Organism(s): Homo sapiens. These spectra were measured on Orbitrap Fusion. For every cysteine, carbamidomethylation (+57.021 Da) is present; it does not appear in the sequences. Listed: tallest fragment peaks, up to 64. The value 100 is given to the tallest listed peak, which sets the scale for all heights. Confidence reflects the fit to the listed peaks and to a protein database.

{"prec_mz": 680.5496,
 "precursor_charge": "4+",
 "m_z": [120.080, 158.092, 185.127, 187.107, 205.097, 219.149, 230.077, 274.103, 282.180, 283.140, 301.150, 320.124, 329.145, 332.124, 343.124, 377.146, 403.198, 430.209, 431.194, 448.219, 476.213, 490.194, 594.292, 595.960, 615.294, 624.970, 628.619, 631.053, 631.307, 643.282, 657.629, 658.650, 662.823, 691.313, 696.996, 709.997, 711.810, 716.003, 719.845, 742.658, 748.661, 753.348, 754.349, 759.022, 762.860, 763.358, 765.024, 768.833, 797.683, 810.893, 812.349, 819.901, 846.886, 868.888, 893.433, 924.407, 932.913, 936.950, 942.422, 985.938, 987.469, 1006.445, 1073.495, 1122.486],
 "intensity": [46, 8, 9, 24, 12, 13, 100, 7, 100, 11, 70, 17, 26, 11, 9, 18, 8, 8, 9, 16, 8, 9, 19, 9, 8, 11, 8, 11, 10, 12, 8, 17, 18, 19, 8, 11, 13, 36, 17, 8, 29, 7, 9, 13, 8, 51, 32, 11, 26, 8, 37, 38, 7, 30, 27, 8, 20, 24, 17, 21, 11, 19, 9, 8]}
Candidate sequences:
- GGDVFGDTSFLSNHGGSSGSTHR[Label:13C(6)15N(4)]S[Phospho]PR[Label:13C(6)15N(4)], likely, 80%
- GGDVFGDTSFLSNHGGS[Phospho]SGSTHR[Label:13C(6)15N(4)]SPR[Label:13C(6)15N(4)], unlikely, 5%
- GGDVFGDTSFLSNHGGSS[Phospho]GSTHR[Label:13C(6)15N(4)]SPR[Label:13C(6)15N(4)], unlikely, 5%
Protein's organism: Homo sapiens
Labelled peaks (first sequence): 120.080 [F immonium], 185.127 [y1], 205.097 [internal-FG], 230.077 [b3], 274.103 [internal-GDT], 282.180 [y2], 301.150 [a4], 320.124 [internal-FGD], 329.145 [b4], 448.219 [a5], 476.213 [b5], 594.292 [y12-H3PO4++], 628.619 [y17+++], 643.282 [y12++], 657.629 [y18+++], 662.823 [y13-H3PO4++], 691.313 [y19+++], 711.810 [y13++], 719.845 [y14-H3PO4++], 748.661 [y21+++], 763.358 [y15-H3PO4++], 768.833 [y14++], 797.683 [y22+++], 812.349 [y15++], 819.901 [y16-H3PO4++], 868.888 [y16++], 893.433 [y17-H3PO4++], 936.950 [y18-H3PO4++], 942.422 [y17++], 985.938 [y18++], 987.469 [y19-H3PO4++], 1122.486 [y21++]